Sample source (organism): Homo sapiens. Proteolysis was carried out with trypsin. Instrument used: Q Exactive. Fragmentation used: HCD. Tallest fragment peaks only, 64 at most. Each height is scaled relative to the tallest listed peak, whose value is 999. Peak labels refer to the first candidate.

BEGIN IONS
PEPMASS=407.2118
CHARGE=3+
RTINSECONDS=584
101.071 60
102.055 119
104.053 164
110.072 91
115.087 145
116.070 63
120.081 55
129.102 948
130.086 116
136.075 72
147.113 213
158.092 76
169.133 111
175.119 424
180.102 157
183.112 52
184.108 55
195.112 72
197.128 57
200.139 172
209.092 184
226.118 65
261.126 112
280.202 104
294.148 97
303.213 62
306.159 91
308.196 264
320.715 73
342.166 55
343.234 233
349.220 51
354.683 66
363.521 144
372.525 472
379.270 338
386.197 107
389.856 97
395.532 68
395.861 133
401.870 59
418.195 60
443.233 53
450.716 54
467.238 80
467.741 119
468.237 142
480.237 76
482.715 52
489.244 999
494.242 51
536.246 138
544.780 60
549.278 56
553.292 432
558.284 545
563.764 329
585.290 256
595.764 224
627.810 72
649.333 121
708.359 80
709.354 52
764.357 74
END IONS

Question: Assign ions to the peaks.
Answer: {"y(1)": 175.119, "y(2)": 306.159, "y(4)": 536.246, "y(5)": 649.333, "y(6)": 764.357, "y(8)^2": 489.244, "y(9)^2": 553.292, "y(1)-NH3": 158.092, "y(8)-H2O^2": 480.237, "y(9)-NH3^2": 544.780, "b(2)-NH3": 226.118, "imm E": 102.055, "imm M": 104.053}

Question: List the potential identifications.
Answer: NKGRDLETMR
Conf.: 99%
Other possibilities: none in contention

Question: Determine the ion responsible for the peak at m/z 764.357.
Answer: The m/z 764.357 peak is y(6), meaning the last 6 residues (DLETMR), charge 1+.